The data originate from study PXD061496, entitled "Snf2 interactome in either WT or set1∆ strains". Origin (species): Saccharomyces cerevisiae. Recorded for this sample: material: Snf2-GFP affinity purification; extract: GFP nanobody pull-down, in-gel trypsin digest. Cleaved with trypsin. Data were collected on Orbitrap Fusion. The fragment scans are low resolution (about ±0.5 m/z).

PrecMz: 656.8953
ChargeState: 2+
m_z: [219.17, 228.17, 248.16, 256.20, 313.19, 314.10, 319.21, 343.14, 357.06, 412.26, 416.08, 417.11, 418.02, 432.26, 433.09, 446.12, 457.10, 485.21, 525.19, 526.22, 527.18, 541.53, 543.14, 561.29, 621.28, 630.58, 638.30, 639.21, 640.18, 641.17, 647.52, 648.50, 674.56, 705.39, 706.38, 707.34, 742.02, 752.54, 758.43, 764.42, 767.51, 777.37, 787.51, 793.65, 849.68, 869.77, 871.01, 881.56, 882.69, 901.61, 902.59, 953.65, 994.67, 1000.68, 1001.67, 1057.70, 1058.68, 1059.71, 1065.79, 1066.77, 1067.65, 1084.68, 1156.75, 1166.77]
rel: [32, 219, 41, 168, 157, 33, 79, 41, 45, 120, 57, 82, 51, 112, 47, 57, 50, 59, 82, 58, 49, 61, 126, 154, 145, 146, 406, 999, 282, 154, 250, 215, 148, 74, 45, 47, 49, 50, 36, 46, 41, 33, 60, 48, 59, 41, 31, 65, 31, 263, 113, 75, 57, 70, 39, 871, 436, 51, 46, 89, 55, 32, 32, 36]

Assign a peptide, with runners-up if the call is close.
  TPIEVVKNSVVK	0.95

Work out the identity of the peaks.
  639.21 b6
  640.18 b6 M+1
  228.17 y2-H2O
  674.56 y6
  621.28 b6-H2O
  432.26 y4
  881.56 b8
  767.51 b7
  1166.77 b11
  882.69 b8 M+1